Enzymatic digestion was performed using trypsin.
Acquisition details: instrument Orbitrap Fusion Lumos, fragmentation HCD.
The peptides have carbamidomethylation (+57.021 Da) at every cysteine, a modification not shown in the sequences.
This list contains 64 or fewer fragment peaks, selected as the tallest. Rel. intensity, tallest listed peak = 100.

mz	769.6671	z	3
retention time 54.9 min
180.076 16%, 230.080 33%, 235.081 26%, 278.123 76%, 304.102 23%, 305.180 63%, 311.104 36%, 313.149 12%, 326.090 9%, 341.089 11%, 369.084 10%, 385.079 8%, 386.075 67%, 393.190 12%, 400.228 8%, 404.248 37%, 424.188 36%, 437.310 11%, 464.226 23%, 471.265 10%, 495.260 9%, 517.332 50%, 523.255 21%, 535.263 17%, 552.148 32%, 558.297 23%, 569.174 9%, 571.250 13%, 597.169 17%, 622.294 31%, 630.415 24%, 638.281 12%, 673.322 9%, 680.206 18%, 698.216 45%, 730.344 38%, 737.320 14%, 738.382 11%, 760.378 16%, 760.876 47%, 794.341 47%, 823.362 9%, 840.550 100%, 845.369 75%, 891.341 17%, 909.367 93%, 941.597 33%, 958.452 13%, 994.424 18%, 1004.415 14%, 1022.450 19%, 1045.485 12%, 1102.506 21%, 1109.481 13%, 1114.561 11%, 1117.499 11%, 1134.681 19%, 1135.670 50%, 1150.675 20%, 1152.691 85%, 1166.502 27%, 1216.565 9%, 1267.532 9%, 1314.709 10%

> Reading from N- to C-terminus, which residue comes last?
R = arginine.

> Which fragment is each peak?
y3 at 393.190; y4 at 464.226; y5 at 535.263; y6 at 622.294; y7 at 737.320; y8 at 794.341; y9 at 909.367; y10 at 1022.450; y11 at 1109.481; y12 at 1166.502; b2 at 311.104; b3 at 424.188; b4 at 523.255; b5 at 638.281; b7 at 823.362; b9 at 994.424; y4-CH4SO at 400.228; y5-CH4SO at 471.265; y6-CH4SO at 558.297; y7-CH4SO at 673.322; y8-CH4SO at 730.344; y9-CH4SO at 845.369; y10-CH4SO at 958.452; y11-CH4SO at 1045.485; y12-CH4SO at 1102.506; b12-H2O at 1267.532; a4 at 495.260

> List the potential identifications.
YM(ox)LVDGQGNFGSIDGDSAAAM(ox)R [almost certain, 99%]

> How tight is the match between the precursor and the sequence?
m/z calculated: 769.6721. Resulting error: -6.4 ppm.

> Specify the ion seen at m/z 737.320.
m/z 737.320 is identified as y7, representing the last 7 residues (DSAAAMR), charge 1+.

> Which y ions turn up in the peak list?
y3, y4, y5, y6, y7, y8, y9, y10, y11 and y12.

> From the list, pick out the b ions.
b2, b3, b4, b5, b7 and b9.